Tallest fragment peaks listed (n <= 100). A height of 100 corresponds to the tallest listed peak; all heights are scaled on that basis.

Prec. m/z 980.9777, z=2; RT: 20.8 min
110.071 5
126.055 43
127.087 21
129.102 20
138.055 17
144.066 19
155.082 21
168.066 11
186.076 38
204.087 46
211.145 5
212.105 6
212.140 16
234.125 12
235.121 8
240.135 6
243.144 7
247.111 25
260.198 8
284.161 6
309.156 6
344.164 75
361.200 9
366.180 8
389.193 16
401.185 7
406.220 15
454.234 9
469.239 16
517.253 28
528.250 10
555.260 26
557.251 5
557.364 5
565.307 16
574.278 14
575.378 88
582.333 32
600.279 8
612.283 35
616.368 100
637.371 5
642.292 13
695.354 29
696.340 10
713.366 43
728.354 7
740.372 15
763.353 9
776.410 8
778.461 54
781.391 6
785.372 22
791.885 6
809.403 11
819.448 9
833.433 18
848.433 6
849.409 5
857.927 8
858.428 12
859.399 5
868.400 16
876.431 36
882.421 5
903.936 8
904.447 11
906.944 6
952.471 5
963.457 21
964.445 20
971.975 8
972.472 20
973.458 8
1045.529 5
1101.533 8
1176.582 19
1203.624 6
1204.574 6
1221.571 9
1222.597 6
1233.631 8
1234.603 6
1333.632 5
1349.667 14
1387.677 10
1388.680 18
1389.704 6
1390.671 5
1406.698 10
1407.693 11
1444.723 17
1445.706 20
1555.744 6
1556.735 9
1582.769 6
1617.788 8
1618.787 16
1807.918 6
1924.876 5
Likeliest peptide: GPPHQGPGGPPNQKGPGGPPM
P(correct): 99%
PTMs: none; Molecular formula: C85H129N27O25S; Calculated monoisotopic mass: 1959.9374 Da; Explained intensity: 37%; Protein match: Proline-rich protein 2-like (LOC103511948, A0A1S3D766); Residues: 28-48; Residues the ladder does not order: P3-H4, P7-G8, P11-Q13, P16-G17, P20-M21
Peak assignments:
ion	m/z
y3	344.16
y7	612.28
b5	517.25
y6	555.26
y2	247.11
b9	785.37
a2	127.09
b2	155.08
precursor-NH3²⁺	972.47
y12	1176.58
b15-H2O	1388.68
internal PPNQK	565.31
b18+i	1618.79
b4	389.19
y8	740.37
b6	574.28
b14	1349.67
b3-H2O	234.13
b19²⁺+i	858.43
b18²⁺	809.40
b15+i	1407.69
y15	1387.68
b15	1406.70
a4	361.20
b13	1221.57
y17-NH3+i	1556.74
b18	1617.79
precursor-H2O²⁺	971.98
internal GPPN	366.18
y19²⁺	903.94
b19²⁺	857.93
b8	728.35
y4	401.19
internal PPN	309.16
internal GPG	212.11
y17-NH3	1555.74
immonium H	110.07
b6-NH3	557.25
b10	882.42
y20²⁺	952.47
b19-NH3²⁺	849.41

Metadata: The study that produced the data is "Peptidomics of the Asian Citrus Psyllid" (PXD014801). Sampled organism(s): Diaphorina citri. The study develops methods to extract endogenous peptides from the Asian citrus psyllid, the insect vector of the bacteria causing Huanglongbing, and describes its native peptidome with a focus on candidate neuropeptides. Phenol, chloroform/methanol and TCA/acetone extraction methods were compared. Take into account that no protease digestion was applied to these peptides. Instrument = Orbitrap Fusion Lumos.